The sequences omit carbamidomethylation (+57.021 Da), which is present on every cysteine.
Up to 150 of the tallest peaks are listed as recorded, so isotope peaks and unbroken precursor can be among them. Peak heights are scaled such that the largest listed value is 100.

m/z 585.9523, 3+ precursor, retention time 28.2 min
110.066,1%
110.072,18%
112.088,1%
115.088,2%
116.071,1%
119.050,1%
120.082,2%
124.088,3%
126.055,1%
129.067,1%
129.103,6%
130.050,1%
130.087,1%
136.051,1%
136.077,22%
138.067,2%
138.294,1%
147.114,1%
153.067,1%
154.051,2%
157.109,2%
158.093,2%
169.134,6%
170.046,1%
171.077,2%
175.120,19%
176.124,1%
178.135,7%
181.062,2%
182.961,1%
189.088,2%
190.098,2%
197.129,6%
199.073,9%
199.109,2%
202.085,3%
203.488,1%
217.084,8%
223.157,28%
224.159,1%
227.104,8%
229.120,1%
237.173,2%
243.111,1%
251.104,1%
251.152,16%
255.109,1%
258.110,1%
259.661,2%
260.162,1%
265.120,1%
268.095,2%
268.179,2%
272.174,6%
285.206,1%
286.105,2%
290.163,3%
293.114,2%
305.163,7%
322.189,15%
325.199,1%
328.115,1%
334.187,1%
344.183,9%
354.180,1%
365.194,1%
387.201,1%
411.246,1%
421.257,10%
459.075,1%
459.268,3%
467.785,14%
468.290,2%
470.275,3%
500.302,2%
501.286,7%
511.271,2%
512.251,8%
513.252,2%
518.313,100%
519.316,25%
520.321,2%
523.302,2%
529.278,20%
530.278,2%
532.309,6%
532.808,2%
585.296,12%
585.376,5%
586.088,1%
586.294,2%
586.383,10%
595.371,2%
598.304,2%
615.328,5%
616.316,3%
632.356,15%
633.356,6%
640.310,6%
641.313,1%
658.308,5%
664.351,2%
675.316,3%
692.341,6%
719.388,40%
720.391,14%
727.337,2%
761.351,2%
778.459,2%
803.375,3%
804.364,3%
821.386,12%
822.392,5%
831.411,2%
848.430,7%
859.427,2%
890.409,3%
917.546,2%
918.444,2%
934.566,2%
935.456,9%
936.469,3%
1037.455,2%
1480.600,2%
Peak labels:
y1 +R	175.120
y2 +F	322.189
y3 +V	421.257
y4 +P	518.313
y4^2	259.661
y5 +N	632.356
y6 +S	719.388
y7 +Q[+0.9840]	848.430
y8 +S	935.456
b2 +KR	285.206
b4 +ED	529.278
b5 +Y	692.341
b6 +E	821.386
b8 +SQ[+0.9840]	1037.455
y1-H2O	157.109
y1-NH3	158.093
y2-NH3	305.163
y4-H2O	500.302
y4-NH3	501.286
y5-NH3	615.328
y7-NH3	831.411
y8-NH3	918.444
b2-NH3	268.179
b4-H2O	511.271
b4-NH3	512.251
b5-NH3	675.316
b6-H2O	803.375
b6-NH3	804.364
b7-H2O	890.409
a5	664.351
int. PV-CO	169.134
int. ES-CO	189.088
int. PV	197.129
int. ES-H2O	199.073
int. SN	202.085
int. ES	217.084
int. YE-CO	265.120
int. YE	293.114
imm. R-NH3	112.088
imm. F	120.082
imm. Y	136.077
y1+i	176.124
y4^2+i	260.162
b4-NH3+i	513.252
y4+i	519.316
y4+2i	520.321
b4+i	530.278
y5+i	633.356
y6+i	720.391
b6+i	822.392
Proposed sequence: KREDYESQ[+0.9840]SNPVFR (almost certain, 99%)
Mods: deamidation on Q8
Calculated monoisotopic mass: 1754.8224 Da
Bond coverage: 11 of 13
Source protein: Chloride channel CLIC-like protein 1 (CLCC1, Q96S66)
Taxon: Homo sapiens
Precursor neutral mass: 1754.835 Da

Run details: The sample was prepared from Homo sapiens. The sample was digested using trypsin. MS/MS fragmentation: HCD.